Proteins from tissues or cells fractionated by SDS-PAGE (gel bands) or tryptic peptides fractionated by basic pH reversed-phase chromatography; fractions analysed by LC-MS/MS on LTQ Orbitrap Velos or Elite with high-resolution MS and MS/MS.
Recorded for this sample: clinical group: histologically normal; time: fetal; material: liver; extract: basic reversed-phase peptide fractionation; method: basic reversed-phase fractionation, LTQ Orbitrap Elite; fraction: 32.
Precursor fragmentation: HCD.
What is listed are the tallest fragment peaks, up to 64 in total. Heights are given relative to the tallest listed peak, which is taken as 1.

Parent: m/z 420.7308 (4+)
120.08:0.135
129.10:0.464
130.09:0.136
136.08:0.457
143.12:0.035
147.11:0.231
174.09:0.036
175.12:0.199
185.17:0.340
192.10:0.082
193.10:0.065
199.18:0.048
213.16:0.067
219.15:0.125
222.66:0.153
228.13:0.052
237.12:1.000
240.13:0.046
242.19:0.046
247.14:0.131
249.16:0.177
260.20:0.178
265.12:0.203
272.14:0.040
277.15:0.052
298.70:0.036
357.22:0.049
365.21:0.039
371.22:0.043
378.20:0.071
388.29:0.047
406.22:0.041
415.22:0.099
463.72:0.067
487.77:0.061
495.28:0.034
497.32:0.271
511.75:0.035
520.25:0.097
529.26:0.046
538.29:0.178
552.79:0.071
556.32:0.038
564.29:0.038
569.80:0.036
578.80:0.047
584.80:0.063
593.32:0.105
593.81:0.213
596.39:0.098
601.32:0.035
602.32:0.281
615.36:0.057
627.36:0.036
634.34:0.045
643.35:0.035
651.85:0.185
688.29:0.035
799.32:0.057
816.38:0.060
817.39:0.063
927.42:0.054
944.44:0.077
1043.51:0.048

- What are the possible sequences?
    TYLVQTGRDEEKLK, probability 99%

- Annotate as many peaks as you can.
  y(1)-H2O at 129.10, y(1)-NH3 at 130.09, Y immonium at 136.08, y(1) at 147.11, internal LV-CO at 185.17, internal LV at 213.16, internal VQ at 228.13, a(2) at 237.12, y(2)-H2O at 242.19, internal YL-CO at 249.16, y(2) at 260.20, b(2) at 265.12, internal RD at 272.14, internal YL at 277.15, b(3) at 378.20, y(3) at 388.29, y(8)^2 at 487.77, y(9)^2 at 538.29, y(10)-H2O^2 at 593.32, y(10)-NH3^2 at 593.81, y(10)^2 at 602.32, y(11)^2 at 651.85

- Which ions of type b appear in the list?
  b2 and b3.

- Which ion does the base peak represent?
  At m/z 237.12 the ion is a(2), which denotes the first 2 residues (TY), charge 1+, minus CO.

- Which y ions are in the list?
  y1, y2, y3, y8, y9, y10 and y11.

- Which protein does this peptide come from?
  Cytoplasmic aconitate hydratase (ACO1, P21399), residues 318 to 331.